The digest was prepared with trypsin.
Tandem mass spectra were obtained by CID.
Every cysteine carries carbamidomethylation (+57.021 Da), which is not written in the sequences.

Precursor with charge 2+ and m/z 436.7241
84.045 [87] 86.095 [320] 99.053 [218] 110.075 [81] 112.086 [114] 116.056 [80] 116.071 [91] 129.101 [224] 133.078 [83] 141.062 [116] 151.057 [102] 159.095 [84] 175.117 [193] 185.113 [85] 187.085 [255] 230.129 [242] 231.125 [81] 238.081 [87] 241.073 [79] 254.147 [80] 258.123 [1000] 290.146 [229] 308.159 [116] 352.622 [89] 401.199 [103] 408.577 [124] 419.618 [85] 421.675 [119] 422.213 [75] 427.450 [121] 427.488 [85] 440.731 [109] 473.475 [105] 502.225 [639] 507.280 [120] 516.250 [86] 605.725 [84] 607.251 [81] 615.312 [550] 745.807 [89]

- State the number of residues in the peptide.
  Residue count: 7.

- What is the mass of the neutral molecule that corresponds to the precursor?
  871.434 Da, i.e. (m/z − 1.00728) × 2.

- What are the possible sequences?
  AWLPDDR
Assignment confidence: highly likely
Close rivals: none

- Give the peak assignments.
  258.123 -> b2; 502.225 -> y4; 615.312 -> y5; 86.095 -> immonium L/I; 230.129 -> a2; 290.146 -> y2; 175.117 -> y1; 308.159 -> y5(2+); 112.086 -> immonium R-17; 401.199 -> y6(2+); 159.095 -> immonium W

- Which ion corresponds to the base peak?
  The peak at m/z 258.123 belongs to b2, i.e. the first 2 residues (AW), charge 1+.

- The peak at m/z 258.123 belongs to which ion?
  The signal at m/z 258.123 is annotated b2: the first 2 residues (AW), charge 1+.